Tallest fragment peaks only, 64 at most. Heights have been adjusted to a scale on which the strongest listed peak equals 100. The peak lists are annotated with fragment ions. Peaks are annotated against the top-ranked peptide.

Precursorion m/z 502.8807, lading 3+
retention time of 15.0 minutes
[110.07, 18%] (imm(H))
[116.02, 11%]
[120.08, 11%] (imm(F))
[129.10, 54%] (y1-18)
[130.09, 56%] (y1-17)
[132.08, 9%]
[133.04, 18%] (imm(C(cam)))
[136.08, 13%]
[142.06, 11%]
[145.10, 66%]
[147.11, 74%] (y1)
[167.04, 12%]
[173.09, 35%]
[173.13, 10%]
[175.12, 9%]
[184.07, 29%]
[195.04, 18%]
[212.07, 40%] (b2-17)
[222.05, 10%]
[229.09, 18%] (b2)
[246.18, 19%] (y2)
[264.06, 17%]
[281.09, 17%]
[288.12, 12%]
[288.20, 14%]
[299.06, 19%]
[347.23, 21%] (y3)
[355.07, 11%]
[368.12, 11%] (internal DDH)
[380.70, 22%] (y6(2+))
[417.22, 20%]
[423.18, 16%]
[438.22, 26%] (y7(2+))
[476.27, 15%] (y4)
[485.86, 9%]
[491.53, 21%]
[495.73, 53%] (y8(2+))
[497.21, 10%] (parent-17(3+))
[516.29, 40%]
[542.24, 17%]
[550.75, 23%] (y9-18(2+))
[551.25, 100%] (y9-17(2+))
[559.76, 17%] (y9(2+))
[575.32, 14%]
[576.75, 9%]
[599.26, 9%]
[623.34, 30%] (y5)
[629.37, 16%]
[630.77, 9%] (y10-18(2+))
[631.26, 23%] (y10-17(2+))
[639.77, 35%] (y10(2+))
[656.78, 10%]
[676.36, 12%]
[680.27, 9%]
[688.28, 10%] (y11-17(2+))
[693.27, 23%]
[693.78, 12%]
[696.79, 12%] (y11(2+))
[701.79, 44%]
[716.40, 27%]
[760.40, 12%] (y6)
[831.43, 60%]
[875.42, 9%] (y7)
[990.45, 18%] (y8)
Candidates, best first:
#1 NNC[Carbamidomethyl]QDDHFETVK - near certain, 99%
Mods: carbamidomethylation on C3
Monoisotopic mass: 1505.6205 Da
Error: -0.2 ppm
Cleavages seen: 11 of 11
Protein match: Glycolipid transfer protein domain-containing protein (NEZAVI_LOCUS15631, A0A9P0MXN1)
Residues: 69-80
Stretches of unproven order: none
Likely interfering peptide: TADSLVQNR, 2+, precursor 502.26. Ions: b2 = 173.09, y1 = 175.12, b3 = 288.12, y3 = 417.22, y4 = 516.29, y5 = 629.37, y6 = 716.40, y7 = 831.43

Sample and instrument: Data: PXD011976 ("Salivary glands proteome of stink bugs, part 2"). Organism(s): Nezara viridula. The sample: material: salivary glands; sex and stage: mature female; extract: soluble protein extract, trypsin digest. The proteins had been digested by trypsin. Source instrument: Q Exactive Plus.